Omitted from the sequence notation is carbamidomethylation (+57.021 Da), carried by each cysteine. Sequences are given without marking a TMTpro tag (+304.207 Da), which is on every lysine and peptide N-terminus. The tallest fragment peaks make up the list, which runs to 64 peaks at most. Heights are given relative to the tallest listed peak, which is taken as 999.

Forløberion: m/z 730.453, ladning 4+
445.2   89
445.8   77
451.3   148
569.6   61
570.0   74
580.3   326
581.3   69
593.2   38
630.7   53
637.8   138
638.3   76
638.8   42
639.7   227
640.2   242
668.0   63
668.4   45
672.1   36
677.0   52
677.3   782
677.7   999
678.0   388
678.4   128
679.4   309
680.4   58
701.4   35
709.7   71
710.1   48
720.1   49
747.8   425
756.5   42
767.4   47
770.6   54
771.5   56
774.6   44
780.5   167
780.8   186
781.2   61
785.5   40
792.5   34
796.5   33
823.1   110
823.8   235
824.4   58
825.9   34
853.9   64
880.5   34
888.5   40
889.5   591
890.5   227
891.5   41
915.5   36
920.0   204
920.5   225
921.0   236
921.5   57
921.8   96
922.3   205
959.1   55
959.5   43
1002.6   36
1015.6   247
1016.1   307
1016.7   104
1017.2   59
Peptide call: LRNELQTDKPIIPLVEK, probability 99%
Elemental formula: C114[13C]21H231N27[15N]6O36
Calculated mass: 2917.7786 Da
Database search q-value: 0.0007
Residues the ladder does not order: L1-D8, K9-I11
Labelled peaks:
445.2  y5(2+)
451.3  y1
580.3  y2
581.3  y2+i
637.8  b8(2+)
677.7  b12(3+)
679.4  y3
680.4  y3+i
747.8  b14(3+)
780.8  b15(3+)
792.5  y4
823.1  y9(2+)
889.5  y5
890.5  y5+i
1002.6  y6
1016.1  b12(2+)

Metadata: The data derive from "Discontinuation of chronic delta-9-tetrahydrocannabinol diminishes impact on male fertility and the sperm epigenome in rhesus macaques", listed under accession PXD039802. Species: Macaca mulatta. The protein sample was treated with trypsin for digestion. Tandem mass spectra were obtained on Orbitrap Fusion. Low-resolution MS/MS; allow 0.5 m/z on fragment masses.